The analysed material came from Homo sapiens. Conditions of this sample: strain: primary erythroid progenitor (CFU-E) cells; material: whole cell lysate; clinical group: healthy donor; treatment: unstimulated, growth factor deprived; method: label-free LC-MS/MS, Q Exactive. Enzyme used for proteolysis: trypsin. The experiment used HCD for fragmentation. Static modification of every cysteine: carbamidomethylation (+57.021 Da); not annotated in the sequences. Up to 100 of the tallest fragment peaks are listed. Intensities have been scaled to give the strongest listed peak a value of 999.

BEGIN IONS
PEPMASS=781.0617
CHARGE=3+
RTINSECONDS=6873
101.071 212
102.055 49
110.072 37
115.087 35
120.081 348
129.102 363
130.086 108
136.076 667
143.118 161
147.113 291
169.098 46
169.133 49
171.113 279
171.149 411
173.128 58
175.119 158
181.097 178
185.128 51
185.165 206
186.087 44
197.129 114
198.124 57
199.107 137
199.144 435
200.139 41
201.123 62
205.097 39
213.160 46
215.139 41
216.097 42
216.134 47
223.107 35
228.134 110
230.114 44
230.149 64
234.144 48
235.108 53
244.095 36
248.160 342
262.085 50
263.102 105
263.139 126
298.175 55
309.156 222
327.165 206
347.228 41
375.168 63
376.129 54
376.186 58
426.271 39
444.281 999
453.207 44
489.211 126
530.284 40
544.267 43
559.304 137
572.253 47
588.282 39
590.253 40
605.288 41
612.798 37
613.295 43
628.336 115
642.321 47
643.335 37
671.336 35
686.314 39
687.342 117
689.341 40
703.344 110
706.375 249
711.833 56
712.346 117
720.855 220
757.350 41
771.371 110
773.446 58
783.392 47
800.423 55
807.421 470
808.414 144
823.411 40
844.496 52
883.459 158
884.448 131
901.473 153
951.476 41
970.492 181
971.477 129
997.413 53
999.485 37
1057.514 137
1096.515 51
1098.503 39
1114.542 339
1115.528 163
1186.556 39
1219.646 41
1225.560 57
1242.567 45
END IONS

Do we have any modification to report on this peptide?
Reportable modification: yes; oxidation on M5.

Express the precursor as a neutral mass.
2340.163 Da, the result of (m/z minus 1.00728) times 3.

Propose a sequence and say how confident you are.
VVLNM[Oxidation]NLTPTQGSYTFDPVTK - high

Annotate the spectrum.
147.113 → y1
248.160 → y2
347.228 → y3
444.281 → y4
559.304 → y5
706.375 → y6
807.421 → y7
970.492 → y8
1057.514 → y9
1114.542 → y10
720.855 → y13++
771.371 → y14++
199.144 → b2
426.271 → b4
687.342 → b6
800.423 → b7
901.473 → b8
129.102 → y1-H2O
130.086 → y1-NH3
230.149 → y2-H2O
689.341 → y6-NH3
1096.515 → y10-H2O
1225.560 → y11-NH3
612.798 → y11-H2O++
613.295 → y11-NH3++
712.346 → y13-NH3++
783.392 → b7-NH3
883.459 → b8-H2O
884.448 → b8-NH3
171.149 → a2
169.133 → int PV-CO
171.113 → int TP-CO
173.128 → int VT-CO
181.097 → int TP-H2O
185.165 → int VL-CO
186.087 → int QG
197.129 → int PV
199.107 → int TP
200.139 → int LN-CO
201.123 → int VT
213.160 → int VL
215.139 → int LT
228.134 → int LN
230.114 → int TQ
235.108 → int FD-CO
262.085 → int NM[Oxidation]
263.102 → int FD
298.175 → int PVT
309.156 → int PTQ-H2O
327.165 → int PTQ
375.168 → int LNM[Oxidation]
376.129 → int NM[Oxidation]N
489.211 → int LNM[Oxidation]N
101.071 → imm Q
120.081 → imm F
136.076 → imm Y

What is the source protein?
AP-3 complex subunit mu-1 (AP3M1, Q9Y2T2), residues 317 to 337.